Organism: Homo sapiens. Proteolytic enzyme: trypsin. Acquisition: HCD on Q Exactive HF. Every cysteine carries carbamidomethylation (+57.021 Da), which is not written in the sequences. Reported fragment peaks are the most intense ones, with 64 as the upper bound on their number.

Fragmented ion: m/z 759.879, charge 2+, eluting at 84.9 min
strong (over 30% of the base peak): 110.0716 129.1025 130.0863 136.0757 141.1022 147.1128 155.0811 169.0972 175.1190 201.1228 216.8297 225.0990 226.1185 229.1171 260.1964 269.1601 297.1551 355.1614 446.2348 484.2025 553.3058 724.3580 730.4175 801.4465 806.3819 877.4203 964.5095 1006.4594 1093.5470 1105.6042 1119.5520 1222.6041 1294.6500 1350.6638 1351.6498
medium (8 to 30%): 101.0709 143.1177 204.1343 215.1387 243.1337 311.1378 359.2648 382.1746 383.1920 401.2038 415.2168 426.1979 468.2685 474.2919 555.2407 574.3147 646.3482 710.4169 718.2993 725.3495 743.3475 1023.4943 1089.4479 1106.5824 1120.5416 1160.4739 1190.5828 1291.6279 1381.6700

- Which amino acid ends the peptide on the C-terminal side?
  It is lysine (K).

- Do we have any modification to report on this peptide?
  Negative.

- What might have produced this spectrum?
  APGAEEYAQQDVLK [99%]

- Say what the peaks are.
  immonium Q (101.0709), y1-H2O+ (129.1025), y1-NH3+ (130.0863), immonium Y (136.0757), a2+ (141.1022), y1+ (147.1128), b2+ (169.0972), b3+ (226.1185), y2+ (260.1964), a4+ (269.1601), b4+ (297.1551), int. PGAE (355.1614), y3+ (359.2648), b5+ (426.1979), y4+ (474.2919), int. PGAEE (484.2025), b6+ (555.2407), b7+ (718.2993), y13++ (724.3580), y7+ (801.4465), y8+ (964.5095), y9+ (1093.5470), y10+ (1222.6041), y12+ (1350.6638)

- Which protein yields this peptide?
  2',3'-cyclic-nucleotide 3'-phosphodiesterase (CNP, P09543), residues 262 to 275.

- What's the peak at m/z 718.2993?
  m/z 718.2993 = b7+; the first 7 residues (APGAEEY), charge 1+.